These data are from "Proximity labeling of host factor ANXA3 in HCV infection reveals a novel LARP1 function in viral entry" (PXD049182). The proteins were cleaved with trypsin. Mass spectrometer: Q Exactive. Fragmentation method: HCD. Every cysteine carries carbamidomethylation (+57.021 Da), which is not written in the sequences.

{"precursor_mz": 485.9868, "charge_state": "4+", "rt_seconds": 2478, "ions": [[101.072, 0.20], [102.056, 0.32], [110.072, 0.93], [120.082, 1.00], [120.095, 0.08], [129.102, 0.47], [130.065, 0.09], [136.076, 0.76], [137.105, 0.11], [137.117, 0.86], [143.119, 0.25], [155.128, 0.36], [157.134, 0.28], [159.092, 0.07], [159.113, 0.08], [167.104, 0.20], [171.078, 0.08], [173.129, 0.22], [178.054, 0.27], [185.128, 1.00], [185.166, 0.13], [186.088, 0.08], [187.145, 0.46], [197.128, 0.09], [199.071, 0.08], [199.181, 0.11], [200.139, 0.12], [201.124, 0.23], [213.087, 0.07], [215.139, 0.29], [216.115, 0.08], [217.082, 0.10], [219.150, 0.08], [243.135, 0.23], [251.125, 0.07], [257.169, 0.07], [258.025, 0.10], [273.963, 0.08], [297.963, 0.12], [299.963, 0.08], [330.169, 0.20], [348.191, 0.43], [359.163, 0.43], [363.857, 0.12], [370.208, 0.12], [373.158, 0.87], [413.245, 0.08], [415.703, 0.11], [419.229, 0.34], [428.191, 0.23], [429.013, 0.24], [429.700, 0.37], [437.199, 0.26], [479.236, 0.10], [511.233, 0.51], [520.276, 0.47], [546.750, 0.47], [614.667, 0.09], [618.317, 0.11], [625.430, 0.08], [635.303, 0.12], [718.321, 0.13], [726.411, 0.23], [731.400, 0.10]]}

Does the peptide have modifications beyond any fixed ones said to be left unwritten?
Yes, namely oxidation on M3 and a heavy SILAC label on R16.

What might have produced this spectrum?
1. HEM(ox)PPHIYAITDTAYR(+10) (confidence 98%)

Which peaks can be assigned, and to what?
102.06 immonium E, 110.07 immonium H, 136.08 immonium Y, 185.13 y1, 330.17 internal ITD, 348.19 y2, 373.16 b6^2, 419.23 y3, 429.70 b7^2, 511.23 b8^2, 520.28 y4, 546.75 b9^2, 635.30 y5

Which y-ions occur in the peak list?
y1, y2, y3, y4 and y5.